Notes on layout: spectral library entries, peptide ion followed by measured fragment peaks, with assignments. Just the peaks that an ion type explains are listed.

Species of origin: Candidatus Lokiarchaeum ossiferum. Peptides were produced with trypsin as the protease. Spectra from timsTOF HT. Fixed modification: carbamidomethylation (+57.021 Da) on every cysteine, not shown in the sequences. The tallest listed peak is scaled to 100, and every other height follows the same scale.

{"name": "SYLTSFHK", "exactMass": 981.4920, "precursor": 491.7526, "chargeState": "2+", "MZ": [732.407, 619.320, 223.105, 714.394, 518.266, 251.102, 431.237, 284.175, 601.315, 439.732, 482.750, 836.394, 357.703], "intensity": [100, 98, 46, 21, 16, 16, 15, 12, 11, 10, 8, 8, 7], "ion": ["y6", "y5", "a2", "y6-H2O", "y4", "b2", "y3", "y2", "y5-H2O", "y7-NH3++", "p-H2O++", "b7", "y6-H2O++"]}
Estimated probability: 99%

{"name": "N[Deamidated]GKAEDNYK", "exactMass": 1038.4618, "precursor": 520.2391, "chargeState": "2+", "MZ": [739.327, 462.724, 668.288, 511.727, 511.233, 730.303, 616.256, 539.246, 434.212, 424.218, 893.363, 283.139, 501.231, 372.185, 310.172, 713.275, 722.308, 598.247, 650.279, 425.700, 721.313, 354.176, 876.341, 867.423, 924.439, 865.371, 712.291, 454.213, 365.652, 875.359], "intensity": [100, 46, 34, 31, 25, 17, 17, 15, 15, 15, 11, 10, 10, 9, 9, 8, 8, 7, 6, 6, 6, 6, 5, 5, 5, 4, 4, 4, 3, 3], "ion": ["y6", "y8++", "y5", "p-NH3++", "p-H2O++", "b7", "b6", "y4", "y7++", "y3", "b8", "b3-H2O", "b5", "b4", "y2", "b7-NH3", "y6-NH3", "b6-H2O", "y5-H2O", "y7-NH3++", "y6-H2O", "b4-H2O", "b8-NH3", "y7", "y8", "a8", "b7-H2O", "y8-NH3++", "b7++", "b8-H2O"]}
Estimated probability: 99%

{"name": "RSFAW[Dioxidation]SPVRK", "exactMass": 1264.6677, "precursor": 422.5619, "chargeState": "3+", "MZ": [499.335, 586.375, 402.284, 434.249, 462.242, 416.893, 560.289, 391.211, 303.211, 767.349, 680.321], "intensity": [100, 74, 33, 28, 22, 21, 19, 18, 17, 17, 15], "ion": ["y4", "y5", "y3", "a4", "b4", "p-NH3+++", "b9++", "b3", "y2", "b6", "b5"]}
Estimated probability: 90%

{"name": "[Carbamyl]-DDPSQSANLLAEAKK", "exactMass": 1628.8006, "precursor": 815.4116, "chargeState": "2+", "MZ": [678.880, 807.400, 736.391, 806.898, 1044.606, 546.321, 886.545, 958.573, 586.207, 957.568, 659.415, 806.396, 670.363, 630.347, 673.239, 458.154, 586.832], "intensity": [100, 40, 36, 35, 29, 26, 13, 11, 11, 11, 10, 9, 8, 8, 7, 6, 5], "ion": ["y13++", "p-NH3++ isotope", "y14++", "p-NH3++", "y10", "y5", "y8", "y9 isotope", "b5", "y9", "y6", "p-H2O++", "y13-NH3++", "y12++", "b6", "b4", "y11++"]}
Estimated probability: 85%

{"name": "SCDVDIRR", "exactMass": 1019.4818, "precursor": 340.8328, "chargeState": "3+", "MZ": [542.307, 329.704, 641.367, 222.654, 559.330, 444.308, 387.218, 658.399, 427.284], "intensity": [100, 87, 43, 33, 27, 21, 18, 16, 13], "ion": ["y4-NH3", "y5++", "y5-NH3", "y3++", "y4", "y3", "y6++", "y5", "y3-NH3"]}
Estimated probability: 95%